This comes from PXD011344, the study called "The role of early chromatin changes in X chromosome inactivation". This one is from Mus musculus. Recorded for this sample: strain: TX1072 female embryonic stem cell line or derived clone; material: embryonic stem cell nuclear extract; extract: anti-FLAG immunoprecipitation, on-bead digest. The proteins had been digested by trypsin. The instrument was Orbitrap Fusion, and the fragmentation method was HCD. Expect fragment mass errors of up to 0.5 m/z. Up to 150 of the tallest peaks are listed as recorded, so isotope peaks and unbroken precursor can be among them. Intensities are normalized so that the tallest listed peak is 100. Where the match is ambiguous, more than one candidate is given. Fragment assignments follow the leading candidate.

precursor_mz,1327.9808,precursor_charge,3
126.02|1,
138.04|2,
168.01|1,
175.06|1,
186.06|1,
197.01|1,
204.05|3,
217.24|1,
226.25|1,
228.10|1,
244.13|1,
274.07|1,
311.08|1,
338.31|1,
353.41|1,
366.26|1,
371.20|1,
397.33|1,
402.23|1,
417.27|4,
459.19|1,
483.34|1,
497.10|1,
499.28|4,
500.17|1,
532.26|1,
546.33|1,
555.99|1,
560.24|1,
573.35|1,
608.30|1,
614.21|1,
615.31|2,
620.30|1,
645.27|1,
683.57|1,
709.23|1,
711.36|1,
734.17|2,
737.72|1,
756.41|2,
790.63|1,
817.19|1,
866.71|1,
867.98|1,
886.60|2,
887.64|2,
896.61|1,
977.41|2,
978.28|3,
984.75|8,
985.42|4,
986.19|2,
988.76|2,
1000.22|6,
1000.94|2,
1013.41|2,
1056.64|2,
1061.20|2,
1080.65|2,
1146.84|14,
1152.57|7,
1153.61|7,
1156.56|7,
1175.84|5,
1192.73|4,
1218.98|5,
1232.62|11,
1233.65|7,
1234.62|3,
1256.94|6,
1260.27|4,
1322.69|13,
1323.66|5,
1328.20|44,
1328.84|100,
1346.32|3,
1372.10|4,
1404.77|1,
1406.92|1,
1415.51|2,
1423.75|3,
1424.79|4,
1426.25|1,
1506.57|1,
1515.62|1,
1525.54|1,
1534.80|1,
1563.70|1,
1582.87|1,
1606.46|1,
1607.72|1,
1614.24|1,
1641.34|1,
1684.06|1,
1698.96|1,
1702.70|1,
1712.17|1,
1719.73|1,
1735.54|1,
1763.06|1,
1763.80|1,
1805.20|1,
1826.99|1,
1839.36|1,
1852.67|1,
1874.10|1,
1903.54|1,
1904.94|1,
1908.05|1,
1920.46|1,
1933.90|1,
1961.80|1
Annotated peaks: 175.06 -> y1 +R, 417.27 -> y3 +QN, 532.26 -> y4 +D, 645.27 -> y5 +I, 573.35 -> y10++, 1000.22 -> y18++, 1056.64 -> y19++ +L, 1192.73 -> y22++ +GNT, 1372.10 -> y25++ +TEK, 459.19 -> b4, 546.33 -> b5 +S, 756.41 -> b7 +PI, 1013.41 -> b9 +QE, 197.01 -> b2-H2O, 615.31 -> a6, 985.42 -> a9
Peptide call: LTDESPIQENLTEKGNTLPERTSGEPSVNAEIDQNR
Conf.: 90%
Other candidates: none close
Modifications: none
Mass error: +0.2 ppm
Share of listed intensity explained: 9%
Bonds covered: 13 of 35
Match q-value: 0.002
Observed mass: 3980.921 Da
Residues whose order the peaks leave open: L1-E4, P6-I7, Q8-E9, N10-L11, T12-K14, G15-T17, P19-P26, S27-E31, Q34-N35